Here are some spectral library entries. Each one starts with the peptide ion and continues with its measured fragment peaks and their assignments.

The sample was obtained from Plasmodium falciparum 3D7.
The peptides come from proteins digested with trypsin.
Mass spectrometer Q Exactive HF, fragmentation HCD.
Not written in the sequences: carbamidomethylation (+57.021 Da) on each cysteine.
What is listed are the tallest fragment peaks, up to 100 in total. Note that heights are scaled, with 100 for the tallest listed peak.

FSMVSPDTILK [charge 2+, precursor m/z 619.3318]
```text
[86.0969,70] <imm. L/I>
[87.0447,4]
[87.0557,6]
[88.0399,8] <imm. D>
[89.0602,6]
[99.0448,8]
[101.0715,9]
[102.0556,6]
[103.0394,35]
[103.0544,4]
[104.0532,65] <imm. M>
[110.0717,8]
[120.0810,100] <imm. F>
[125.0712,3]
[129.0664,3]
[129.1024,27] <y1-H2O>
[130.0867,10] <y1-NH3>
[131.0707,3]
[133.0862,6]
[136.0755,18]
[143.0817,7]
[143.1182,3]
[147.0647,3]
[147.0764,4]
[147.1127,20] <y1>
[153.0663,4]
[156.0776,3]
[157.1335,6]
[158.0992,4]
[159.0918,5]
[162.0914,12]
[169.0973,2] <int VS-H2O>
[169.1335,3]
[170.0924,14]
[175.1188,5]
[183.1123,3]
[185.0920,3] <int SP>
[185.1287,4]
[185.1652,5]
[187.1075,5] <int VS>
[187.1442,15] <int TI-CO>
[191.0852,5] <int SM-CO>
[199.0725,2]
[199.1807,9] <int IL-CO>
[200.1387,2]
[201.1236,6]
[203.1212,18] <int MV-CO>
[207.1127,27] <a2>
[211.1450,2]
[213.0874,5] <int PD>
[215.1391,5] <int TI>
[217.0982,13] <b2-H2O>
[218.0961,7]
[219.0793,6] <int SM>
[227.1749,5] <int IL>
[228.1335,2]
[229.1188,4]
[231.1162,2] <int MV>
[235.1071,21] <b2>
[244.0928,2]
[254.1488,3]
[260.1974,10] <y2>
[261.1573,2]
[294.1810,11]
[296.1235,13] <int PDT-H2O>
[300.1544,5]
[310.2119,2]
[314.1342,17] <int PDT>
[348.1372,14] <b3-H2O>
[357.1747,3]
[366.1476,2] <b3>
[373.2811,5] <y3>
[383.1531,12]
[399.2247,6]
[401.1652,14] <int SPDT>
[409.2090,9]
[427.2184,9] <int PDTI>
[451.2195,2]
[474.3297,9] <y4>
[486.2559,6]
[496.2405,9]
[500.2338,2]
[512.3037,3]
[514.2516,7]
[520.2410,3]
[538.2535,3]
[595.3064,3]
[609.3281,3]
[627.3422,3]
[637.3141,3]
[684.4326,3]
[686.4100,16] <y6>
[748.4824,4]
[750.3964,3]
[755.4446,3]
[773.4402,25] <y7>
[872.5076,7] <y8>
[976.4523,2]
[1003.5449,3] <y9>
[1090.5730,3] <y10>
```
Confidence: 99%